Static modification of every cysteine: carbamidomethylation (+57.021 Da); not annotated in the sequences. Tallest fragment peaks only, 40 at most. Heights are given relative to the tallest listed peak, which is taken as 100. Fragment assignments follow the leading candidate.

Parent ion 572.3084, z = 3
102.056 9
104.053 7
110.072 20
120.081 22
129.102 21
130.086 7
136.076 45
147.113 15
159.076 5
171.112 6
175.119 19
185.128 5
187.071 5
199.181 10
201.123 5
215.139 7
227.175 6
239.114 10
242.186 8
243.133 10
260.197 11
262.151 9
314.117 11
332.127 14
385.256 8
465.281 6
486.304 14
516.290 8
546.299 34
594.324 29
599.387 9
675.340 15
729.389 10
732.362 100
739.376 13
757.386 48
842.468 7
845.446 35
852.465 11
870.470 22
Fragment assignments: 732.362: y7+; 757.386: b6+; 136.076: Imm-Y; 845.446: y8+; 546.299: y5+; 594.324: b5+; 870.470: b7+; 110.072: Imm-H; 175.119: y1+; 675.340: y6+; 739.376: b6-H2O+; 852.465: b7-H2O+; 729.389: a6+; 239.114: b2+; 243.133: int. LE; 199.181: int. LL-CO; 102.056: Imm-E; 262.151: y2+; 215.139: int. TL; 227.175: int. LL; 465.281: b4+; 171.112: int. LG; 201.123: int. LS; 159.076: int. GE-CO; 187.071: int. GE
Peptide call: HTLLEYLLGEGNLSR (confident)
Modified residues: none
Monoisotopic mass: 1713.9050 Da
Precursor mass error: -0.9 ppm
Backbone bonds with an ion: 10 of 14
From protein: L-amino-acid oxidase (IL4I1, Q96RQ9)
Position in protein: 209-223
Protein's organism: Homo sapiens
Observed mass: 1713.903 Da
Residues the ladder does not order: H1-T2, G11-L13

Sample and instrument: Sample origin: Homo sapiens. Digestion: trypsin. Tandem mass spectra were obtained by HCD.